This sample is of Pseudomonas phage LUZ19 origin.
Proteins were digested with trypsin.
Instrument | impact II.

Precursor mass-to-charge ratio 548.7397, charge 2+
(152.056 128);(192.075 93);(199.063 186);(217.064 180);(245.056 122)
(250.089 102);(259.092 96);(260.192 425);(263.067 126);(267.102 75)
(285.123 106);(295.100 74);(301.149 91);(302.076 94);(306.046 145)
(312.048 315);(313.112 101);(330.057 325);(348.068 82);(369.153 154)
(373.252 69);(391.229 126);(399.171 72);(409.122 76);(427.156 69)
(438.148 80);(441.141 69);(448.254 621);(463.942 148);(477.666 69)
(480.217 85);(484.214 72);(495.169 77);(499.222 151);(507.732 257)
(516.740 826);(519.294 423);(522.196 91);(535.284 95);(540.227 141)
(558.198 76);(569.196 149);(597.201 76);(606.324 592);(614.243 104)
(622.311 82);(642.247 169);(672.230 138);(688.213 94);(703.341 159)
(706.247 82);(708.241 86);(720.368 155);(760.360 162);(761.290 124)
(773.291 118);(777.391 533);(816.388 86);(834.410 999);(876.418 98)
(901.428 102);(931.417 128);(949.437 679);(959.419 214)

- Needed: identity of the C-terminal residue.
  Lysine, K.

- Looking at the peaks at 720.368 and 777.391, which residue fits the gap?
  They sit 57.023 apart, and that matches glycine (G) (residue mass 57.021).

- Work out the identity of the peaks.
  * 260.19 = y2+
* 448.25 = y4+
* 519.29 = y5+
* 606.32 = y6+
* 720.37 = y7+
* 777.39 = y8+
* 834.41 = y9+
* 949.44 = y10+
* 263.07 = b2+
* 706.25 = b8+
* 703.34 = y7-NH3+
* 760.36 = y8-NH3+
* 816.39 = y9-H2O+
* 931.42 = y10-H2O+
* 245.06 = b2-H2O+
* 302.08 = b3-H2O+
* 313.11 = b4-CH4SO+
* 427.16 = b5-CH4SO+
* 642.25 = b8-CH4SO+
* 516.74 = precursor-CH4SO++
* 540.23 = precursor-NH3++

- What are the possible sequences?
  M[+15.9949]N[+0.9840]GGNSAGMLK
Est. probability: 99%
Other contenders: -

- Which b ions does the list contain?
  b2 and b8.